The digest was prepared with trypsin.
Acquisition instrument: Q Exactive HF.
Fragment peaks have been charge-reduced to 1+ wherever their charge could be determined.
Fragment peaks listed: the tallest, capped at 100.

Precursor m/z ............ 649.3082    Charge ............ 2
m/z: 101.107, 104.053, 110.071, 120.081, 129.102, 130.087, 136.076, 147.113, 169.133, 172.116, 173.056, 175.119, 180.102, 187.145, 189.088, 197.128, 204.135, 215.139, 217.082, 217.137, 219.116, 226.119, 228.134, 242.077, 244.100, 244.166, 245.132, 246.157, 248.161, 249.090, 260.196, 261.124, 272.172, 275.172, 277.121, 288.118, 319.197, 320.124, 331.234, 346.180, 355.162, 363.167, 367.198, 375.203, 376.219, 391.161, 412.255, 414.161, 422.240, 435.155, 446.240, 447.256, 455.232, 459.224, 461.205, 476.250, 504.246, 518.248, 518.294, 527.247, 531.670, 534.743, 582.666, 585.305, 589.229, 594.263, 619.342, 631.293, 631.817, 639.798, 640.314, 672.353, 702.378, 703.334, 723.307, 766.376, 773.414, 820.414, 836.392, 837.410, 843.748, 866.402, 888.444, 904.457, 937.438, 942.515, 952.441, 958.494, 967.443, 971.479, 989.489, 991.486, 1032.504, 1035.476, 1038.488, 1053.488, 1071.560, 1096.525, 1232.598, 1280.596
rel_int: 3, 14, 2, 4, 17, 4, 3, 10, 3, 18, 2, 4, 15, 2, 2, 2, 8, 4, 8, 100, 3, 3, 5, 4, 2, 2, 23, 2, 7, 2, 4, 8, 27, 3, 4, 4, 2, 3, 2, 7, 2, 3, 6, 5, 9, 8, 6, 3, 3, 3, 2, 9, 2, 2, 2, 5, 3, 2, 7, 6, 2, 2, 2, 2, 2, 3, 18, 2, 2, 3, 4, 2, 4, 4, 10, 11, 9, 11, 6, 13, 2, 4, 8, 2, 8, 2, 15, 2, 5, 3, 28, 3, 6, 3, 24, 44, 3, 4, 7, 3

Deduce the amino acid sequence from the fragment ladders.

Precursor: m/z 649.3082; charge: 2+; neutral mass: 1296.602 Da.

Take water plus a proton (19.018) as the start and read the y series from the C-terminus:
y1 147.113: +128.095 = K
y2 248.161: +101.048 = T
y3 319.197: +71.036 = A
y4 376.219: +57.022 = G
y5 447.256: +71.037 = A
y6 518.294: +71.038 = A
y7 619.342: +101.048 = T
y8 766.376: +147.034 = M(+15.99)
y9 837.410: +71.034 = A
y10 952.441: +115.031 = D
y11 1053.488: +101.047 = T
Delta (MH+ - last y): 244.12 = a gap (could be F + P, or L/I + M, in either order)

The b ladder begins at 1.007 (a proton) and is read from the N-terminus:
b2 245.132: +244.125 = a gap (could be F + P, or L/I + M, in either order)
b3 346.180: +101.048 = T
b4 461.205: +115.025 = D

Reading, N- to C-terminus: <gap 244.125>TDAM[Oxidation]TAAGATK (unresolved stretches are given as masses).

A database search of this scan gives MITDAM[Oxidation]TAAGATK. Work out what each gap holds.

244.125 = MI (calculated 244.125)
Its calculated mass is 1296.605 Da, and the precursor gives 1296.602.

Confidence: very strong, 99%
Assigned peaks: [(147.113, "y1"), (248.161, "y2"), (319.197, "y3"), (376.219, "y4"), (447.256, "y5"), (518.294, "y6"), (619.342, "y7"), (766.376, "y8"), (837.410, "y9"), (952.441, "y10"), (1053.488, "y11"), (527.247, "y11^2"), (245.132, "b2"), (346.180, "b3"), (461.205, "b4"), (129.102, "y1-H2O"), (130.087, "y1-NH3"), (702.378, "y8-CH4SO"), (773.414, "y9-CH4SO"), (888.444, "y10-CH4SO"), (989.489, "y11-CH4SO"), (1035.476, "y11-H2O"), (518.248, "y11-H2O^2"), (217.137, "a2"), (187.145, "internal IT-CO"), (189.088, "internal TD-CO"), (197.128, "internal IT-H2O"), (215.139, "internal IT"), (217.082, "internal TD"), (249.090, "internal M[Oxidation]T"), (288.118, "internal TDA"), (435.155, "internal TDAM[Oxidation]"), (101.107, "imm(K)"), (104.053, "imm(M)")]